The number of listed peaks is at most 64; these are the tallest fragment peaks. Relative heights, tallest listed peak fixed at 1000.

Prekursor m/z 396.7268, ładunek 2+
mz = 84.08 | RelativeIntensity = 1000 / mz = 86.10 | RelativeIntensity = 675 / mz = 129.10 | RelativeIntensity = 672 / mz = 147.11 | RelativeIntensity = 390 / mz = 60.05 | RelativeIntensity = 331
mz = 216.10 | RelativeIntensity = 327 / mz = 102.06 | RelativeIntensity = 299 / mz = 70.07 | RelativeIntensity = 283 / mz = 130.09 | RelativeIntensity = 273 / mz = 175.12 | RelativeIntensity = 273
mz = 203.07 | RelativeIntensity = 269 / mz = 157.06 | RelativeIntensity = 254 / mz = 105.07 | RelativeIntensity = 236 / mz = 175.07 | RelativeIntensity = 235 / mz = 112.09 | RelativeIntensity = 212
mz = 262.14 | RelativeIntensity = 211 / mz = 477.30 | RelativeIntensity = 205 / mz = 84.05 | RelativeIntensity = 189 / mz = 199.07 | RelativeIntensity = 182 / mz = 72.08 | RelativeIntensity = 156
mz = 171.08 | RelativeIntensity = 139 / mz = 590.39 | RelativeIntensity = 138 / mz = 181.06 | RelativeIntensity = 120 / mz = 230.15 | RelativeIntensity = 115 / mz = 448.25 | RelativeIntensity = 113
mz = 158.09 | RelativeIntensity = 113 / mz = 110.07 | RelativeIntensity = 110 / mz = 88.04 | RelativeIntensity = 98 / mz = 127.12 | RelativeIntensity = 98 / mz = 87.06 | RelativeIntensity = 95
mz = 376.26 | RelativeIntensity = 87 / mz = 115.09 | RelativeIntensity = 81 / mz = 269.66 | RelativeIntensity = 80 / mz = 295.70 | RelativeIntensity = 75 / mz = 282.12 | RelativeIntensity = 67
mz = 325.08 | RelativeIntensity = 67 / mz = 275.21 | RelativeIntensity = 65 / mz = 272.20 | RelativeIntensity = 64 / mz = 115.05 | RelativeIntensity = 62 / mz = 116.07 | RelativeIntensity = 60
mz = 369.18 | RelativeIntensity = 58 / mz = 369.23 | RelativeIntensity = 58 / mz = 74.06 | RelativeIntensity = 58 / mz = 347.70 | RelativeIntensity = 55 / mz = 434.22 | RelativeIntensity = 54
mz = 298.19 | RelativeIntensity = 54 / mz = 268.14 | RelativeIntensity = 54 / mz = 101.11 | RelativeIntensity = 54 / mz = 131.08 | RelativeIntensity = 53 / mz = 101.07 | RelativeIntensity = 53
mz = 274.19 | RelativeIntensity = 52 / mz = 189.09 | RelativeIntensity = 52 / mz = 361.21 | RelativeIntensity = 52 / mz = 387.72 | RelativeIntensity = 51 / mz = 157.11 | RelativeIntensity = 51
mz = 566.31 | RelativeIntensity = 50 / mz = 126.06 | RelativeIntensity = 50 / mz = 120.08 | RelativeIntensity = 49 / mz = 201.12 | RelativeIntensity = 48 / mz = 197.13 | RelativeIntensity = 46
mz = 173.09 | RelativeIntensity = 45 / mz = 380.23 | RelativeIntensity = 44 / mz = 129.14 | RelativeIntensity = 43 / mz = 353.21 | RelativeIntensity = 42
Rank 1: SDLTTKK
ID confidence: 0.99
Other contenders: n/a
PTMs: none
Mass error: +0.2 ppm
Share of listed intensity explained: 50%
Backbone bonds with an ion: 6 of 6
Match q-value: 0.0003
Observed mass: 791.439 Da
Peaks accounted for: 60.05 [a1], 74.06 [imm T], 84.08 [imm K-NH3], 86.10 [imm L/I], 88.04 [imm D], 101.11 [imm K], 129.10 [y1-H2O], 130.09 [y1-NH3], 147.11 [y1], 175.07 [a2], 203.07 [b2], 230.15 [y4-H2O++], 275.21 [y2], 295.70 [y5++], 353.21 [y6++], 376.26 [y3], 387.72 [precursor-H2O++], 477.30 [y4], 590.39 [y5]

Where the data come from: The biological material was derived from Homo sapiens. Sample details: treatment: vehicle (DMSO); time: 7 h; method: label-free. Protease for the digest: trypsin. Acquired with HCD fragmentation.